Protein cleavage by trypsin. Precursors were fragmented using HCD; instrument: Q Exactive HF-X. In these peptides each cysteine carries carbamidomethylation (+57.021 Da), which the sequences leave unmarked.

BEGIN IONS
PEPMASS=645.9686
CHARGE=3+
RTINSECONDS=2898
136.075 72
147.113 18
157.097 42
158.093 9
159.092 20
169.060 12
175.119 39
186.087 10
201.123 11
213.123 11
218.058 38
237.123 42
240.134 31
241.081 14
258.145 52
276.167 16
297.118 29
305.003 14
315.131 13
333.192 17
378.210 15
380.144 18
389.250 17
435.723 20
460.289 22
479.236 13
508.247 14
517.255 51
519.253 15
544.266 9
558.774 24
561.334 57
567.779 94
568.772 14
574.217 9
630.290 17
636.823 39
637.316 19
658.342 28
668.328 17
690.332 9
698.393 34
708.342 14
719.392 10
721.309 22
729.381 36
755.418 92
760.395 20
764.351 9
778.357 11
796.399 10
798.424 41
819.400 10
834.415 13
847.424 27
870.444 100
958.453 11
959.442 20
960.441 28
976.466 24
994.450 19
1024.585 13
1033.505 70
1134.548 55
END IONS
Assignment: GHNGLTQYACDTGESVVK (prob. 90%)
Modified residues: only the fixed ones; Chemical formula: C80H126N24O30S; Calculated mass: 1934.8792 Da; Precursor mass error: +2.4 ppm; Matched intensity: 10%
Peak identities: 147.113 (y1) | 719.392 (y7) | 834.415 (y8) | 994.450 (y9) | 479.236 (b5) | 708.342 (b7) | 690.332 (b7-H2O) | 136.075 (immonium Y)